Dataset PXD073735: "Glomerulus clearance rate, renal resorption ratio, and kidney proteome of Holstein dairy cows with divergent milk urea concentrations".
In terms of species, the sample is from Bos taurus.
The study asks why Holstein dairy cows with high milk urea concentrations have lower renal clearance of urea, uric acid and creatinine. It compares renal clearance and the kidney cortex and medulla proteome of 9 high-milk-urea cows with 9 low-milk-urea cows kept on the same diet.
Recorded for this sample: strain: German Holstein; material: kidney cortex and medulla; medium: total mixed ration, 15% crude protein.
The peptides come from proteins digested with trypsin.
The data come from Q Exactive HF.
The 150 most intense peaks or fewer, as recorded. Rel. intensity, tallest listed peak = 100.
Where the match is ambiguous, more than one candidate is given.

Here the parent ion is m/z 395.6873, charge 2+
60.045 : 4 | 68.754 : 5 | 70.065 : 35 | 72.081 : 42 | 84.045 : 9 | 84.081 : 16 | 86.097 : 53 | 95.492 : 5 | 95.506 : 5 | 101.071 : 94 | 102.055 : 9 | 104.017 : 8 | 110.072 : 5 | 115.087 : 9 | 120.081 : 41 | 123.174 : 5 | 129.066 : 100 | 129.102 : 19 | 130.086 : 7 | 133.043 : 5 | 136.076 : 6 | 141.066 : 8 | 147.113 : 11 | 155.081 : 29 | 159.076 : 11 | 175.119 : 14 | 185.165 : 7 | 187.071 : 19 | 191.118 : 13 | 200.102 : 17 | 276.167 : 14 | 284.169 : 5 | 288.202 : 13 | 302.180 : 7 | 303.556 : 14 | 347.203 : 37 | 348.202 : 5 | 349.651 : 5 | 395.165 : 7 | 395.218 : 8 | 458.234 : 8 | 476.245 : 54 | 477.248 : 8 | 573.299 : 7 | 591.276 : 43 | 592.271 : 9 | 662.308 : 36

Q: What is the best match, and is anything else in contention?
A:
1. GAADEATR, probability 0.99

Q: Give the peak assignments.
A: 84.045 imm E-H2O; 101.071 a2; 102.055 imm E; 129.066 b2; 159.076 internal-AD-CO; 175.119 y1; 187.071 internal-AD; 200.102 b3; 276.167 y2; 347.203 y3; 458.234 y4-H2O; 476.245 y4; 477.248 y4 isotope; 591.276 y5; 662.308 y6

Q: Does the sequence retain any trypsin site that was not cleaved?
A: Missed sites: 0.

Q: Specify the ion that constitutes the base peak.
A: What appears at m/z 129.066 is b2, namely the first 2 residues (GA), charge 1+.

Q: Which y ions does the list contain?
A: y1, y2, y3, y4, y5 and y6.